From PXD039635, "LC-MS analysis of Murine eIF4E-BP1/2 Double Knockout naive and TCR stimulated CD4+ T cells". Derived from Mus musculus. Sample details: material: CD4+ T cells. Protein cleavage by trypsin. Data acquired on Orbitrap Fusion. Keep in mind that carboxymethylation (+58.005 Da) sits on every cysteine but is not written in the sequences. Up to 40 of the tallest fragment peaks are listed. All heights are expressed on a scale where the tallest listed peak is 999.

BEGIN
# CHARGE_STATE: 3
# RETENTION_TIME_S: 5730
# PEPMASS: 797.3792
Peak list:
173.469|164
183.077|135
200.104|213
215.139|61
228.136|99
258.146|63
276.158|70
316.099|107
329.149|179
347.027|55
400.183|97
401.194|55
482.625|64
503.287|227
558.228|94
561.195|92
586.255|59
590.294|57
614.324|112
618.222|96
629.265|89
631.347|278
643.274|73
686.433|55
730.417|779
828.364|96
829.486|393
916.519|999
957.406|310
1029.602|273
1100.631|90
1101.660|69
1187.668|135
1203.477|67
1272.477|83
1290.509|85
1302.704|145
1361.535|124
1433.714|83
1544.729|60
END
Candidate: AQEACGPLEMDSALSVVQNLEK
Confidence: 0.99
Modified residues: only the fixed ones | Formula: C99H164N26O38S2 | Theoretical neutral mass: 2389.1141 Da | Matched intensity: 82% | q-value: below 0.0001 | Protein: Talin-1 (Tln1, P26039) | Residues: 1041-1062 | Species: Mus musculus | Measured neutral mass: 2389.116 Da | Order not fixed by the main ion series: A1-Q2, C5-G6, P7-L8, N19-L20, E21-K22
Peaks accounted for: b2-NH3 = 183.077; b2 = 200.104; internal VQ = 228.136; y2-H2O = 258.146; y2 = 276.158; internal CGP = 316.099; b3 = 329.149; b4 = 400.183; y4 = 503.287; internal PLEMD = 586.255; y5-NH3 = 614.324; b6 = 618.222; y5 = 631.347; y6 = 730.417; b8 = 828.364; y7 = 829.486; y8 = 916.519; b9 = 957.406; y9 = 1029.602; y10 = 1100.631; y11 = 1187.668; b11 = 1203.477; b12 = 1290.509; y12 = 1302.704; b13 = 1361.535